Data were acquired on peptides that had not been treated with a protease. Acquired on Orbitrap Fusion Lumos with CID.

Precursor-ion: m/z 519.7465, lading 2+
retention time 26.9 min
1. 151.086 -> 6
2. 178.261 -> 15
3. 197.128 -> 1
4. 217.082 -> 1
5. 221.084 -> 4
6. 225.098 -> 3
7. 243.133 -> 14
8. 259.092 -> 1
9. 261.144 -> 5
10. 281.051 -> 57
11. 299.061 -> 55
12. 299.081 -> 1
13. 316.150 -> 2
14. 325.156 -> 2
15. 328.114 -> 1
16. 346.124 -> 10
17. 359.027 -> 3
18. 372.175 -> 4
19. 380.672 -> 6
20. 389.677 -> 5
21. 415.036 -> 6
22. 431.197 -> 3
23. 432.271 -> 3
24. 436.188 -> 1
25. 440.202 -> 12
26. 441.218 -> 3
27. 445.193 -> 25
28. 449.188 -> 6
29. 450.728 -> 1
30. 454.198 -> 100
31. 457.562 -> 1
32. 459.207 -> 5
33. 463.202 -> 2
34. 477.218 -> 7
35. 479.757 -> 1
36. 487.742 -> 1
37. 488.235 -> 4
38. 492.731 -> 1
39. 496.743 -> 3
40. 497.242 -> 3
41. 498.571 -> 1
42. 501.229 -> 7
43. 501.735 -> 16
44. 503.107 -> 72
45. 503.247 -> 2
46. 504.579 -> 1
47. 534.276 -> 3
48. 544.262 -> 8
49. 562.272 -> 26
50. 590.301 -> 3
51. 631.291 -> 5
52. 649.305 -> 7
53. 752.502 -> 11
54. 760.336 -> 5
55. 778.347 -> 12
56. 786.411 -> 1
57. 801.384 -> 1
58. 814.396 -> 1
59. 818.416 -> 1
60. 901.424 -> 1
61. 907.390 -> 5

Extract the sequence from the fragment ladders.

The 2+ precursor ion, m/z 519.7465, has neutral mass 1037.478 Da.

For the y series, read from the C-terminus and start from water plus a proton (19.018):
y2 261.144: +242.126 = a gap, perhaps E + L/I, or K + N
y4 477.218: +216.074 = a gap, perhaps C + L/I, or D + T, or E + S
y5 590.301: +113.083 = L/I
y7 814.396: +224.095 = a gap, perhaps H + S
y8 901.424: +87.028 = S
From the final y ion to the full peptide (MH+): 137.06 = H

For the b series, read from the N-terminus and start from a proton (1.007):
b2 225.098: +224.091 = a gap, perhaps H + S
b4 449.188: +224.090 = a gap, perhaps H + S
b5 562.272: +113.084 = L/I
b6 649.305: +87.033 = S
b7 778.347: +129.042 = E
b8 907.390: +129.043 = E
What remains between the final b ion and the whole peptide (MH+, less water)? 113.09 = L/I

So far the sequence reads HS[224.090]LSEEL, with masses in place of the unread parts. Leu and Ile weigh the same, so both are written L.

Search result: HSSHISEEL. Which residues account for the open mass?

224.090 Da is SH, whose residues add up to 224.091.
Peptide mass: 1037.478 Da (calculated).

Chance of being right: 0.99
Fragment assignments:
* 217.082 = SE internal
* 225.098 = b2
* 243.133 = y2-H2O
* 259.092 = EE internal
* 261.144 = y2
* 316.150 = b6-H2O^2
* 325.156 = b6^2
* 328.114 = SEE-H2O internal
* 346.124 = SEE internal
* 372.175 = y3-H2O
* 380.672 = b7-H2O^2
* 389.677 = b7^2
* 445.193 = b8-H2O^2
* 449.188 = b4
* 454.198 = b8^2
* 459.207 = y4-H2O
* 477.218 = y4
* 534.276 = a5
* 544.262 = b5-H2O
* 562.272 = b5
* 590.301 = y5
* 631.291 = b6-H2O
* 649.305 = b6
* 760.336 = b7-H2O
* 778.347 = b7
* 814.396 = y7
* 901.424 = y8
* 907.390 = b8